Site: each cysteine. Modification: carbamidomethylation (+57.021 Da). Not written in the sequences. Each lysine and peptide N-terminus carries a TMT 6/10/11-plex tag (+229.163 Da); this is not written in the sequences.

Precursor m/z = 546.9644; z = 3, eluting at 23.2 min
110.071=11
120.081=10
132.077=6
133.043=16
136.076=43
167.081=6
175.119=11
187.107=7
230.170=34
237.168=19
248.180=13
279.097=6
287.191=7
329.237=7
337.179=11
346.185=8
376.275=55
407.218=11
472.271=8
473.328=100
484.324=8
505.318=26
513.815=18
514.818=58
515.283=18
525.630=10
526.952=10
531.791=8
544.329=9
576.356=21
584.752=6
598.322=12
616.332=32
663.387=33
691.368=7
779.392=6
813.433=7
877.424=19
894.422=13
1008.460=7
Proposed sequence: LNSM[+15.9949]ADVSAEK (prob. 99%)
Mods: oxidation on M4; Monoisotopic mass: 1637.8700 Da; Intensity explained: 31%; Bonds covered: 7 of 10; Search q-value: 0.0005; Measured neutral mass: 1637.871 Da; Stretches of unproven order: L1-S3, A5-D6
Matched peaks:
| m/z | ion |
|---|---|
| 230.170 | cleaved tag |
| 376.275 | y1 |
| 505.318 | y2 |
| 525.630 | p-CH4SO³⁺ |
| 544.329 | b3 |
| 576.356 | y3 |
| 663.387 | y4 |
| 691.368 | b4 |
| 813.433 | b6-CH4SO |
| 877.424 | b6 |

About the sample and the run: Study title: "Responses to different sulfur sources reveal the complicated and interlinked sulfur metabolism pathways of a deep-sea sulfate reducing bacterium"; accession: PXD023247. The sample under study is from Oceanidesulfovibrio marinus. Sample conditions: run type: fraction series; strain: CS1; material: cells. Peptides were produced with trypsin as the protease. For these measurements the instrument was Q Exactive Plus and fragmentation was done by HCD.